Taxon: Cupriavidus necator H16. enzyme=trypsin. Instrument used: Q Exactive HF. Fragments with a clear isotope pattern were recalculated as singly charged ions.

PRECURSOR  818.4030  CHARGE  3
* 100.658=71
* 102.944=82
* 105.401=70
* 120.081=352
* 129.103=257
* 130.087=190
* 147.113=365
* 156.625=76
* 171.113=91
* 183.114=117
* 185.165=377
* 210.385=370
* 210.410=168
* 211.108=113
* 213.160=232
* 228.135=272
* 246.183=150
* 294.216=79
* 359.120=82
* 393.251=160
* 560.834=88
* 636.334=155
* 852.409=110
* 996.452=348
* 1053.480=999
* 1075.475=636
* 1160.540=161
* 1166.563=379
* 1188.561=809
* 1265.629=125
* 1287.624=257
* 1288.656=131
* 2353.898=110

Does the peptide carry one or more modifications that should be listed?
Negative.

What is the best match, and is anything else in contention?
  LNGDFADRDAIVLGGSTDNEFVK - confident

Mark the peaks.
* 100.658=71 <?>
* 102.944=82 <?>
* 105.401=70 <?>
* 120.081=352 <imm. F>
* 129.103=257 <y(1)-H2O+>
* 130.087=190 <y(1)-NH3+>
* 147.113=365 <y(1)+>
* 156.625=76 <?>
* 171.113=91 <int LG>
* 183.114=117 <?>
* 185.165=377 <int IV-CO>
* 210.385=370 <?>
* 210.410=168 <?>
* 211.108=113 <b(2)-NH3+>
* 213.160=232 <int IV>
* 228.135=272 <b(2)+>
* 246.183=150 <y(2)+>
* 294.216=79 <?>
* 359.120=82 <int DNE>
* 393.251=160 <y(3)+>
* 560.834=88 <?>
* 636.334=155 <y(5)+>
* 852.409=110 <y(7)+>
* 996.452=348 <y(9)+>
* 1053.480=999 <y(10)+>
* 1075.475=636 <b(10)+>
* 1160.540=161 <?>
* 1166.563=379 <y(11)+>
* 1188.561=809 <b(11)+>
* 1265.629=125 <y(12)+>
* 1287.624=257 <b(12)+>
* 1288.656=131 <?>
* 2353.898=110 <?>

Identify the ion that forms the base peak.
Peak m/z 1053.480 -> y(10)+: the last 10 residues (GGSTDNEFVK), charge 1+.

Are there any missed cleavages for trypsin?
Number missed: 1, directly after R8.

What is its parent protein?
Alkyl hydroperoxide reductase C (H16_A1460, Q0KBM6), residues 67 to 89.